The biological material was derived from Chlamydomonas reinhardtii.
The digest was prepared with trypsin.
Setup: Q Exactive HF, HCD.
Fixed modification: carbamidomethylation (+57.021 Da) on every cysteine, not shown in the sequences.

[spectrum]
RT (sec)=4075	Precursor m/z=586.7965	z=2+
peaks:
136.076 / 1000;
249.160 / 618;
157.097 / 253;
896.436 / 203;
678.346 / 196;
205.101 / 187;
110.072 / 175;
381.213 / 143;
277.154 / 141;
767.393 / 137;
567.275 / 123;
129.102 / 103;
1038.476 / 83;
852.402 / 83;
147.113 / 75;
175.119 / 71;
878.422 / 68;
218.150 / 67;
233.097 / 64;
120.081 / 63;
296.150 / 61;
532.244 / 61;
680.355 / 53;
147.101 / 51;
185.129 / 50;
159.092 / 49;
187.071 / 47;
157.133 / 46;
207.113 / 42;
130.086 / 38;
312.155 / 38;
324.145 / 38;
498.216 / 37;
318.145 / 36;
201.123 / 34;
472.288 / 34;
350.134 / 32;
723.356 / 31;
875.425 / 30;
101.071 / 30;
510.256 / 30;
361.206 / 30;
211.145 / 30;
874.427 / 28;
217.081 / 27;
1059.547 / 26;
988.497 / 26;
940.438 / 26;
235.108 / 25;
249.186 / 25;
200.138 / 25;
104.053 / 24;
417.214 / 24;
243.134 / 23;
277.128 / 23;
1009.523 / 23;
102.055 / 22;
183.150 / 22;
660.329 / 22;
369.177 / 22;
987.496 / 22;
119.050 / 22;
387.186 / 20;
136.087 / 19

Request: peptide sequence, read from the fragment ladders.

Precursor at m/z 586.7965 and 2+, hence neutral mass 1171.578 Da.

The y-ion series, read from the C-terminus, with a start of 19.018 (water plus a proton):
y1 147.113: +128.095 = K
y2 218.150: +71.037 = A
y3 381.213: +163.063 = Y
y4 510.256: +129.043 = E
y5 567.275: +57.019 = G
y6 680.355: +113.080 = L/I
y7 767.393: +87.038 = S
y8 896.436: +129.043 = E
y9 1009.523: +113.087 = L/I
The whole peptide (MH+) lies 163.06 above the last y ion, matching Y

The peptide that matches is YLESLGEYAK, with a calculated mass of 1171.576 Da. The ladders do not distinguish L from I.

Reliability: 0.99
What each peak is:
immonium E 102.06
y1-H2O 129.10
y1-NH3 130.09
immonium Y 136.08
y1 147.11
internal GE 187.07
y2-H2O 200.14
y2-NH3 201.12
internal YA-CO 207.11
internal ES 217.08
y2 218.15
internal YA 235.11
internal LE 243.13
a2 249.16
b2 277.15
internal GEY 350.13
y3 381.21
internal ESLG 387.19
y4 510.26
y5 567.28
y6 680.36
y7 767.39
y8-H2O 878.42
y8 896.44
y9 1009.52